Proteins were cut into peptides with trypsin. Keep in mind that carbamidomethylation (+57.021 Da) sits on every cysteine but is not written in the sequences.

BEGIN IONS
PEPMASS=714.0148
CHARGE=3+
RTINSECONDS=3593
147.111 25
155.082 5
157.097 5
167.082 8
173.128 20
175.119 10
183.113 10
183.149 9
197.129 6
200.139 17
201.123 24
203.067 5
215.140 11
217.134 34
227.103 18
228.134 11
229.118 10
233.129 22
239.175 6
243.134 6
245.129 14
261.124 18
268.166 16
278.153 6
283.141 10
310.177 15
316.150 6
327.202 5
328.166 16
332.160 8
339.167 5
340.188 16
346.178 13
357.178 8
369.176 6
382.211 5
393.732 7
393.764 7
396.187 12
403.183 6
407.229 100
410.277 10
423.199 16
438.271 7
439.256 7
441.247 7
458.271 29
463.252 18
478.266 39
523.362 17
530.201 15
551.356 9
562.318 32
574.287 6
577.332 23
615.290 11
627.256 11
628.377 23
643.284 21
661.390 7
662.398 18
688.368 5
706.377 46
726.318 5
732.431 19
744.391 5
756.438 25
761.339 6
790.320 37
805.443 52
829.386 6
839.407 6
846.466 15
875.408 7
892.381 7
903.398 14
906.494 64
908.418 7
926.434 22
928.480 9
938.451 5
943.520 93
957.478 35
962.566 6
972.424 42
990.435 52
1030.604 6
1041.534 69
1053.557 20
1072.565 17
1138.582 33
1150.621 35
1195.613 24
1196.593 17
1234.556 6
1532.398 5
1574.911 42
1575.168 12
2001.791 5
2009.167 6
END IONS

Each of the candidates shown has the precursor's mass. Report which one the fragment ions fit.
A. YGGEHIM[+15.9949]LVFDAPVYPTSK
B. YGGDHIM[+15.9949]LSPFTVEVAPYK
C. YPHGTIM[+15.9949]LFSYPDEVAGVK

B, peptide YGGDHIM[+15.9949]LSPFTVEVAPYK.

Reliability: good, 90%
Peak identities:
147.111: y1
310.177: y2
407.229: y3
478.266: y4
577.332: y5
706.377: y6
805.443: y7
906.494: y8
1053.557: y9
1150.621: y10
530.201: b5
643.284: b6
790.320: b7
903.398: b8
990.435: b9
1234.556: b11
688.368: y6-H2O
726.318: b7-CH4SO
839.407: b8-CH4SO
926.434: b9-CH4SO
972.424: b9-H2O
615.290: a6
875.408: a8
268.166: int VAP
328.166: int PFT-H2O
332.160: int SPF
346.178: int PFT
423.199: int GDHI
574.287: int PFTVE
Probable second peptide in the scan: SDISPELVNIEPNAVVSASAK (3+, m/z 714.04): b2 203.067, b3 316.150, b4 403.183, y5 463.252, y6 562.318, y7 661.390, y8 732.431, y9 846.466, y10 943.520, y11 1072.565